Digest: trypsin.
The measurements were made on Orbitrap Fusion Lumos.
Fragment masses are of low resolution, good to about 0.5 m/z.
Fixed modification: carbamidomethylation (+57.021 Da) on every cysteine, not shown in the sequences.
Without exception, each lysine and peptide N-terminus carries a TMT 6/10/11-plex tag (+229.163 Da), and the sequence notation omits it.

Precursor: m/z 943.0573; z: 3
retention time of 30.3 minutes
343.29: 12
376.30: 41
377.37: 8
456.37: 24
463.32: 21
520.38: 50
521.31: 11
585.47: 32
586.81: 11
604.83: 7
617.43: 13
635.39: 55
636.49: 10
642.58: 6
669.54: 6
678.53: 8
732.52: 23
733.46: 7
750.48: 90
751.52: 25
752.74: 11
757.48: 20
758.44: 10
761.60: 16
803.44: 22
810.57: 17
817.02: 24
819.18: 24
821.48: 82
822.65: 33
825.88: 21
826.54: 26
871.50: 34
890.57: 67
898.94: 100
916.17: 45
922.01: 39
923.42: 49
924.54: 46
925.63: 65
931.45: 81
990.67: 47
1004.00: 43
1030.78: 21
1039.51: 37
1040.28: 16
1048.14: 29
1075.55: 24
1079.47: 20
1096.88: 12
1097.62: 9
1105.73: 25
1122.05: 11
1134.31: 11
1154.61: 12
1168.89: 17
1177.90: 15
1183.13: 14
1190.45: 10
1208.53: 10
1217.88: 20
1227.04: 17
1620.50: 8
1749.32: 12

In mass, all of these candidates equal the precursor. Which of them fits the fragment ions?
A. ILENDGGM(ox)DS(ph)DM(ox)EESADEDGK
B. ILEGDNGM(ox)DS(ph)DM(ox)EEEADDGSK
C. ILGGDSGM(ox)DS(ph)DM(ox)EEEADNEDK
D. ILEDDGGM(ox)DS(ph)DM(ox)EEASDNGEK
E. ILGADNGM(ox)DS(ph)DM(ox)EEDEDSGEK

(B)
How many b and y ions match? 13 for A, 20 for B, 3 for C, 8 for D and 4 for E.

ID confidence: high
What each peak is: y1 +K (376.30) | y2 +S (463.32) | y3 +G (520.38) | y4 +D (635.39) | y5 +D (750.48) | y6 +A (821.48) | y8 +EE (1079.47) | y9 +E (1208.53) | y9^2+ (604.83) | y10^2+ +M(ox) (678.53) | y12^2+ +S(ph)D (819.18) | y18^2+ (1122.05) | b1 +I (343.29) | b2 +L (456.37) | b3 +E (585.47) | b4 +G (642.58) | b5 +D (757.48) | b6 +N (871.50) | b8 +GM(ox) (1075.55) | b15^2+ (1004.00) | b16^2+ +A (1039.51) | b17^2+ +D (1096.88) | b18^2+ +D (1154.61) | b19^2+ +G (1183.13) | y4-18 (617.43) | y6-18 (803.44) | y10-18^2+ (669.54) | y12-17 (1620.50) | b12-98^2+ (761.60) | b13-98^2+ (825.88) | b14-98^2+ (890.57) | b16-98^2+ (990.67) | b17-98^2+ (1048.14) | b18-98^2+ (1105.73) | b19-98^2+ (1134.31) | b12^2+ or y12-18^2+ (810.57) | y1 iso1 (377.37) | y3 iso1 (521.31) | y4 iso1 (636.49) | y5 iso1 (751.52) | b5 iso1 (758.44) | y6 iso1 (822.65)